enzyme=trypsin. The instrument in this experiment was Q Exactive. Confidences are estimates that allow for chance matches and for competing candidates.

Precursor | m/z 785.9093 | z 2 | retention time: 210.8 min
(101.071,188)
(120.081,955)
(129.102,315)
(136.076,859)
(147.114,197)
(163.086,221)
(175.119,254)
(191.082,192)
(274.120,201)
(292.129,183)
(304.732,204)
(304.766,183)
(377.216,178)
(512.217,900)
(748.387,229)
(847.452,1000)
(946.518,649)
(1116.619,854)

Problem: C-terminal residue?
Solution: R, arginine.

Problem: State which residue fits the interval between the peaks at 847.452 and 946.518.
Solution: The difference is 99.066, which corresponds to valine (V), residue mass 99.068.

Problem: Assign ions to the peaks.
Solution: 175.119 y(1)+ | 377.216 y(3)+ | 748.387 y(6)+ | 847.452 y(7)+ | 946.518 y(8)+ | 1116.619 y(10)+ | 191.082 b(1)+ | 292.129 b(2)+ | 512.217 b(4)+ | 274.120 b(2)-H2O+ | 163.086 a(1)+ | 120.081 Imm-F | 136.076 Imm-Y

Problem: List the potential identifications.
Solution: (+43.01)-FTYGLVVEEITTR
Conf.: high

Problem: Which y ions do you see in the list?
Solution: y1, y3, y6, y7, y8 and y10.

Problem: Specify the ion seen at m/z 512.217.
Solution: The ion b(4)+ gives the peak at m/z 512.217; it corresponds to the first 4 residues (FTYG), charge 1+.

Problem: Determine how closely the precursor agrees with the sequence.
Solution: By calculation the m/z is 785.9092, which means an error of +0.1 ppm.

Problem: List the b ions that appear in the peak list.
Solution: b1, b2 and b4.